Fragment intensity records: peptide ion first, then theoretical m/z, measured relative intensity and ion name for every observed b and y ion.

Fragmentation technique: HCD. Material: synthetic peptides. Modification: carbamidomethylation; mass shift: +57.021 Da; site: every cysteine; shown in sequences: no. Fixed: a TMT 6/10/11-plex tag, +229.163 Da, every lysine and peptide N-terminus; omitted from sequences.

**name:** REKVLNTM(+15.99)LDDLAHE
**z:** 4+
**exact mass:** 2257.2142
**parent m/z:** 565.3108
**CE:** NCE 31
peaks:
148.060(6%) "y1"
285.119(48%) "y2"
356.156(8%) "y3"
362.246(2%) "b5(3+)"
400.261(4%) "b6(3+)"
406.693(1%) "y7(2+)"
433.943(10%) "b7(3+)"
469.241(8%) "y4"
480.211(1%) "y8(2+)"
482.955(33%) "b8(3+)"
486.324(1%) "b4(2+)"
520.650(10%) "b9(3+)"
530.734(1%) "y9(2+)"
542.866(2%) "b5(2+)"
558.992(25%) "b10(3+)"
584.267(8%) "y5"
597.334(100%) "b11(3+)"
599.887(9%) "b6(2+)"
635.029(46%) "b12(3+)"
650.411(6%) "b7(2+)"
658.708(75%) "b13(3+)"
699.294(11%) "y6"
704.394(2%) "b14(3+)"
723.929(6%) "b8(2+)"
780.471(1%) "b9(2+)"
812.378(8%) "y7"
895.498(10%) "b11(2+)"
952.040(6%) "b12(2+)"
987.558(2%) "b13(2+)"

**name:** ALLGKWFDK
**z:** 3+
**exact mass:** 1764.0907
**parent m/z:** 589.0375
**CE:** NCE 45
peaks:
301.207(100%) "b1"
376.276(92%) "y1"
414.291(73%) "b2"
471.331(9%) "b5(2+)"
491.303(22%) "y2"
527.375(31%) "b3"
564.371(4%) "b6(2+)"
584.397(19%) "b4"
619.869(5%) "y6(2+)"
637.905(1%) "b7(2+)"
638.371(26%) "y3"
676.411(5%) "y7(2+)"
695.418(8%) "b8(2+)"
732.953(3%) "y8(2+)"
824.450(30%) "y4"
1238.730(3%) "y6"

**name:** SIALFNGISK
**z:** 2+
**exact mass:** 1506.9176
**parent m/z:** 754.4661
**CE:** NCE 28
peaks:
317.202(41%) "b1"
376.276(29%) "y1"
430.286(66%) "b2"
463.308(68%) "y2"
501.323(80%) "b3"
576.392(14%) "y3"
614.407(100%) "b4"
633.413(45%) "y4"
747.456(76%) "y5"
761.476(65%) "b5"
875.519(30%) "b6"
894.525(89%) "y6"
932.540(16%) "b7"
1007.609(60%) "y7"
1045.624(42%) "b8"
1078.646(53%) "y8"
1132.656(19%) "b9"
1191.730(15%) "y9"

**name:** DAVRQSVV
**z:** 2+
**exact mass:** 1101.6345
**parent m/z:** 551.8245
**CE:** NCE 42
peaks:
118.086(11%) "y1"
217.155(12%) "y2"
336.206(68%) "b4(2+)"
345.197(54%) "b1"
379.730(2%) "y7(2+)"
400.235(16%) "b5(2+)"
416.234(74%) "b2"
432.245(2%) "y4"
443.751(42%) "b6(2+)"
493.285(21%) "b7(2+)"
515.303(100%) "b3"
588.346(10%) "y5"
671.404(16%) "b4"
687.415(7%) "y6"
758.452(87%) "y7"
886.494(3%) "b6"

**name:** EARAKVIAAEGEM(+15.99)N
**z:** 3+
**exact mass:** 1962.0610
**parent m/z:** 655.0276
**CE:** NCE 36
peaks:
133.061(38%) "y1"
280.096(32%) "y2"
293.679(3%) "b3(2+)"
359.213(11%) "b1"
507.827(5%) "b5(2+)"
557.361(11%) "b6(2+)"
586.351(5%) "b3"
613.903(21%) "b7(2+)"
649.421(11%) "b8(2+)"
684.940(33%) "b9(2+)"
749.461(59%) "b10(2+)"
777.972(59%) "b11(2+)"
842.493(100%) "b12(2+)"
916.011(3%) "b13(2+)"

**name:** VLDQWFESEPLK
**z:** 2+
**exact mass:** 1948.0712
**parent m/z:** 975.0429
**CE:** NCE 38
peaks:
329.239(56%) "b1"
376.276(59%) "y1"
442.323(22%) "b2"
489.360(6%) "y2"
557.350(96%) "b3"
586.413(100%) "y3"
685.408(38%) "b4"
715.455(8%) "y4"
802.487(16%) "y5"
871.488(18%) "b5"
931.530(9%) "y6"
1018.556(10%) "b6"
1078.598(11%) "y7"
1147.599(11%) "b7"
1234.631(6%) "b8"
1264.677(5%) "y8"
1363.673(7%) "b9"
1392.736(4%) "y9"
1507.763(2%) "y10"
1620.847(1%) "y11"

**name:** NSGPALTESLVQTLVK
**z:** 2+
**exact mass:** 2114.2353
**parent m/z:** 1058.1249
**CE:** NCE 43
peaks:
344.213(80%) "b1"
376.276(100%) "y1"
431.245(55%) "b2"
475.344(57%) "y2"
488.267(60%) "b3"
588.428(26%) "y3"
656.357(83%) "b5"
689.476(38%) "y4"
769.441(77%) "b6"
817.534(21%) "y5"
870.488(26%) "b7"
999.531(31%) "b8"
1086.563(47%) "b9"
1199.647(22%) "b10"
1298.715(15%) "b11"

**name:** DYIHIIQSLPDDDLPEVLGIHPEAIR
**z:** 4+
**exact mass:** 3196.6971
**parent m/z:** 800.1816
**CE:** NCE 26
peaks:
175.119(3%) "y1"
361.701(3%) "y6(2+)"
379.705(23%) "b4(2+)"
436.247(26%) "b5(2+)"
492.789(23%) "b6(2+)"
503.296(3%) "y9(2+)"
556.819(34%) "b7(2+)"
585.336(17%) "y5"
600.335(29%) "b8(2+)"
621.345(3%) "b3"
629.327(11%) "y17(3+)"
656.877(20%) "b9(2+)"
665.878(14%) "y12(2+)"
722.394(14%) "y6"
758.403(6%) "b4"
837.446(3%) "y15(2+)"
871.488(6%) "b5"
871.797(3%) "b21(3+)"
877.944(9%) "b13(2+)"
892.500(14%) "y8"
934.486(20%) "b14(2+)"
943.486(100%) "y17(2+)"
1000.028(6%) "y18(2+)"
1005.584(6%) "y9"
1043.544(11%) "y19(2+)"
1047.533(3%) "b16(2+)"
1107.574(6%) "y20(2+)"
1164.116(6%) "y21(2+)"
1330.748(6%) "y12"

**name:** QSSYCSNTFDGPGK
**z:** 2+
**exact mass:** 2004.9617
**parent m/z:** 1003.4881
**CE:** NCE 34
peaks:
358.229(19%) "b1"
376.276(8%) "y1"
433.297(1%) "y2"
445.261(8%) "b2"
530.350(12%) "y3"
532.293(9%) "b3"
587.371(100%) "y4"
695.356(7%) "b4"
702.398(9%) "y5"
849.467(5%) "y6"
855.387(6%) "b5"
942.419(3%) "b6"
950.514(3%) "y7"
1056.462(4%) "b7"
1064.557(2%) "y8"
1151.589(3%) "y9"
1157.509(4%) "b8"
1304.578(2%) "b9"
1311.620(2%) "y10"
1419.605(19%) "b10"
1474.683(1%) "y11"
1476.626(2%) "b11"
1648.747(2%) "y13"

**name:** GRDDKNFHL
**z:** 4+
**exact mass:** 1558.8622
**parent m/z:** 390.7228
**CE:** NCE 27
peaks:
132.102(14%) "y1"
222.150(1%) "b2(2+)"
269.161(7%) "y2"
279.664(5%) "b3(2+)"
337.177(11%) "b4(2+)"
344.206(3%) "b5(3+)"
382.221(36%) "b6(3+)"
416.229(3%) "y3"
425.233(2%) "y8(3+)"
431.243(100%) "b7(3+)"
444.269(3%) "y5(2+)"
476.930(94%) "b8(3+)"
501.782(1%) "y6(2+)"
530.272(1%) "y4"
559.296(1%) "y7(2+)"
572.827(3%) "b6(2+)"
646.362(4%) "b7(2+)"

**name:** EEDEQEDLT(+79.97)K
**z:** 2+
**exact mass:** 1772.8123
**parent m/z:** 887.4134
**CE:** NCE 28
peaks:
359.213(21%) "b1"
376.276(100%) "y1"
488.255(18%) "b2"
603.282(70%) "b3"
670.374(17%) "y3"
732.325(22%) "b4"
785.401(4%) "y4"
860.383(12%) "b5"
989.426(19%) "b6"
1104.453(79%) "b7"
1171.545(8%) "y7"
1217.537(18%) "b8"

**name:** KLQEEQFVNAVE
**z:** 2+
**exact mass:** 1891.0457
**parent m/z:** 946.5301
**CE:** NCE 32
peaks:
148.060(3%) "y1"
247.129(6%) "y2"
587.428(7%) "b1"
607.861(87%) "b6(2+)"
681.395(100%) "b7(2+)"
700.512(3%) "b2"
730.929(61%) "b8(2+)"
787.951(91%) "b9(2+)"
823.469(55%) "b10(2+)"
828.571(4%) "b3"
873.004(7%) "b11(2+)"
957.613(4%) "b4"
1086.656(7%) "b5"
1214.714(8%) "b6"
1361.783(7%) "b7"
1460.851(4%) "b8"